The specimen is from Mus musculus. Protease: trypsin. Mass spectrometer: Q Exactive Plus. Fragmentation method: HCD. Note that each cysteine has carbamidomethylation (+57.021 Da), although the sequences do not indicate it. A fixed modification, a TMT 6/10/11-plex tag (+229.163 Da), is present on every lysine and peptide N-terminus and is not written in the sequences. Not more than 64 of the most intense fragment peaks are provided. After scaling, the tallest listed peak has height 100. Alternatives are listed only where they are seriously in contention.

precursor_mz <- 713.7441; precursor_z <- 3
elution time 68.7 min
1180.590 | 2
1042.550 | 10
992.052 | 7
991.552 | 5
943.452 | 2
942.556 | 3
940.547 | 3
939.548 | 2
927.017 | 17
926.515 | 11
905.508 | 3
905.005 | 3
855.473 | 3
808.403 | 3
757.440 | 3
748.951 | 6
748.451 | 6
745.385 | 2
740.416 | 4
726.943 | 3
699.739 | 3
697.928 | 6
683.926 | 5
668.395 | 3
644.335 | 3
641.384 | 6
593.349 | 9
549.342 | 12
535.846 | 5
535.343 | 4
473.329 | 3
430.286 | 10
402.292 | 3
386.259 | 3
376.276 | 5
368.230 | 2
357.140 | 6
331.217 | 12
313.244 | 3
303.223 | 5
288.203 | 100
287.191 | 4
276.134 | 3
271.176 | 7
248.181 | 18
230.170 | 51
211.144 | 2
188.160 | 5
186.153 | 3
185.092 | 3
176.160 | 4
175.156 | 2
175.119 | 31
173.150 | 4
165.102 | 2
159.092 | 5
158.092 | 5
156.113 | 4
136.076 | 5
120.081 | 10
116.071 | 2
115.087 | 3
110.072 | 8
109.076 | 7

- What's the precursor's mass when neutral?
  With 1.00728 as the proton mass, (m/z − 1.00728) × 3 = 2138.210 Da.

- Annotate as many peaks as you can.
  288.203 is y2, 230.170 is cleaved tag, 175.119 is y1, 927.017 is b13(2+) M+1, 549.342 is b5(2+), 331.217 is b1, 926.515 is b13(2+), 430.286 is b2, 1042.550 is y10, 120.081 is F immonium, 593.349 is b3, 271.176 is y2-NH3, 697.928 is b8(2+), 357.140 is int. PSGD, 748.951 is b9(2+) M+1, 748.451 is b9(2+), 641.384 is b7(2+), 303.223 is a1, 158.092 is y1-NH3, 136.076 is Y immonium, 740.416 is b4, 905.508 is y14(2+) M+1, 402.292 is a2, 644.335 is y6, 855.473 is y13(2+), 905.005 is y14(2+), 668.395 is int. YFK, 185.092 is int. PS, 745.385 is y7

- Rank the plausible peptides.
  {"TVYFKPSLTPSGDLR": "99%"}

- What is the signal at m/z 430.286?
  Assignment for m/z 430.286: b2, i.e. the first 2 residues (TV), charge 1+.

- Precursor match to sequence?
  Calc. m/z 713.7453, error -1.7 ppm.

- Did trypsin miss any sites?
  Zero missed sites.